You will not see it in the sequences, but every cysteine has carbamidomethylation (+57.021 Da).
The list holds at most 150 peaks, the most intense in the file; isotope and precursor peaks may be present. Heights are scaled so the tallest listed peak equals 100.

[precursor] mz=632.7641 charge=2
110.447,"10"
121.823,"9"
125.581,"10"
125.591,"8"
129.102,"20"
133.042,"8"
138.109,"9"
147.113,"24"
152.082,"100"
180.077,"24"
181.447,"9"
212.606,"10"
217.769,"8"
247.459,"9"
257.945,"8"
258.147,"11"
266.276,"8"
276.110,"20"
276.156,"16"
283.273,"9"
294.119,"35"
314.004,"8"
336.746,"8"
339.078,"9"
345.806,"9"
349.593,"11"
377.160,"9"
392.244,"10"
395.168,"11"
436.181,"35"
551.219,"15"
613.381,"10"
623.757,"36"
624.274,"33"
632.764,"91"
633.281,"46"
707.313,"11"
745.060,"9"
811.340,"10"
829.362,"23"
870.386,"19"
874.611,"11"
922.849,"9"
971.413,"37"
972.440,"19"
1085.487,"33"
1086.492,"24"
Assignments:
- y1 +K, 147.113
- y2 +E, 276.156
- y3 +C, 436.181
- y4 +D, 551.219
- y8, 971.413
- b1 +(ac)-H, 180.077
- b2 +N, 294.119
- b3 +T, 395.168
- y1-H2O, 129.102
- y2-H2O, 258.147
- b2-H2O, 276.110
- b3-H2O, 377.160
- b7-H2O, 811.340
- a1, 152.082
- precursor-H2O(2+), 623.757
- precursor(2+), 632.764
- imm(C(cam)), 133.042
Candidate: (ac)-HNTYGVDCEK 0.99
Mods: acetylation on the N-terminus | From protein: Laminin subunit gamma-1 (LAMC1, P11047) | Order taken from the database: Y4-V6

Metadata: Taxonomy: Homo sapiens. Enzymatic digestion was performed using trypsin. MS/MS fragmentation: HCD.